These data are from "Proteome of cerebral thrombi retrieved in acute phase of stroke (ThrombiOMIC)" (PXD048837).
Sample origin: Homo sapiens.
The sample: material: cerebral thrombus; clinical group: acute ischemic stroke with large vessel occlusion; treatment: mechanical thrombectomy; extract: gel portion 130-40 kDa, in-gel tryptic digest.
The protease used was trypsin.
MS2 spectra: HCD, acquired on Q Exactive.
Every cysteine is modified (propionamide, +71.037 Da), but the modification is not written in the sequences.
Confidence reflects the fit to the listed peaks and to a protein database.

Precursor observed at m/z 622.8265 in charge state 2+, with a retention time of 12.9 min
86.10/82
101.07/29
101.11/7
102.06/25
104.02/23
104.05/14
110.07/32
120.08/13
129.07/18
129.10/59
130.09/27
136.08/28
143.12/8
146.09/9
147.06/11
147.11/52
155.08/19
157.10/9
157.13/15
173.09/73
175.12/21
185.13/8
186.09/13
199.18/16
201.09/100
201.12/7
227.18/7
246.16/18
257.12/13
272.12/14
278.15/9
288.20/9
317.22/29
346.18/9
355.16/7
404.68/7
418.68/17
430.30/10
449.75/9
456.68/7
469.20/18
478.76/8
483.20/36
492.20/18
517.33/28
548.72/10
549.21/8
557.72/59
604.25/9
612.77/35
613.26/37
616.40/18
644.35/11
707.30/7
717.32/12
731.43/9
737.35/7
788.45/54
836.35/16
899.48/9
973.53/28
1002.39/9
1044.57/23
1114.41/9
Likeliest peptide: AEAGQGDVSIGIK [0.99]
Modified residues: none
Molecular formula: C52H89N15O20
Theoretical neutral mass: 1243.6408 Da
Mass error: -1.9 ppm
Matched intensity: 55%
Bonds covered: 9 of 12
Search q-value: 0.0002
Protein match: Filamin-A (FLNA, P21333)
Position in protein: 797-809
Taxon: Homo sapiens
Neutral mass: 1243.638 Da
Peptide ends: one end was not made by the enzyme
Order not fixed by the main ion series: A1-E2, G4-Q5, G11-I12
Peaks accounted for: 201.09 = b2+ | 86.10 = imm. L/I | 173.09 = a2+ | 129.10 = y1-H2O+ | 788.45 = y8+ | 147.11 = y1+ | 101.07 = imm. Q | 317.22 = y3+ | 517.33 = y5+ | 973.53 = y10+ | 130.09 = y1-NH3+ | 102.06 = imm. E | 1044.57 = y11+ | 129.07 = internal-AG | 616.40 = y6+ | 272.12 = b3+ | 186.09 = internal-GQ | 257.12 = internal-AGQ | 430.30 = y4+ | 731.43 = y7+ | 899.48 = y9-NH3+ | 449.75 = y9-H2O++ | 478.76 = y10-NH3++ | 101.11 = imm. K | 201.12 = internal-SI